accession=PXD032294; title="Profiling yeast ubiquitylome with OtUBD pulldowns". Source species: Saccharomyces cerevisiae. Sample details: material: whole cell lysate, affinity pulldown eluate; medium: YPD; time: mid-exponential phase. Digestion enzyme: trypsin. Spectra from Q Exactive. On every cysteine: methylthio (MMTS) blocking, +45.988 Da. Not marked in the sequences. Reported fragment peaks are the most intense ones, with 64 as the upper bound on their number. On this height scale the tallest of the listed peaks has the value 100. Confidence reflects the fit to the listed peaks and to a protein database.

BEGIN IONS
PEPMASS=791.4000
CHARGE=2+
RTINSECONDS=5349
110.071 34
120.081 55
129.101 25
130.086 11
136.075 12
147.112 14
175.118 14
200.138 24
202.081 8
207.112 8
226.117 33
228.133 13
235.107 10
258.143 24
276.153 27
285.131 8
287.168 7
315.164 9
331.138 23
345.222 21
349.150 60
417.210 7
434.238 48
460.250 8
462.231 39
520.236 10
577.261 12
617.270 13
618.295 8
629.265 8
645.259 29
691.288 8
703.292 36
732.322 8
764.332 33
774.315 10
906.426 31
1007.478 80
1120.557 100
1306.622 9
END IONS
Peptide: FSNIITSNKWDEK
Conf.: 99%
Mods: none
Error: +1.2 ppm
Intensity explained: 67%
Cleavages seen: 8 of 12
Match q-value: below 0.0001
Organism: Saccharomyces cerevisiae
Measured neutral mass: 1580.785 Da
Stretches of unproven order: F1-S2, S7-K9, W10-D11
Annotation: Imm-F = 120.08, y(1)-H2O = 129.10, y(1)-NH3 = 130.09, y(1) = 147.11, internal NI-CO = 200.14, internal SN = 202.08, a(2) = 207.11, internal NI = 228.13, b(2) = 235.11, y(2)-H2O = 258.14, y(2) = 276.15, internal SNI = 315.16, b(3)-H2O = 331.14, b(3) = 349.15, a(4) = 434.24, b(4) = 462.23, y(4) = 577.26, y(7) = 906.43, y(8) = 1007.48, y(9) = 1120.56, b(11) = 1306.62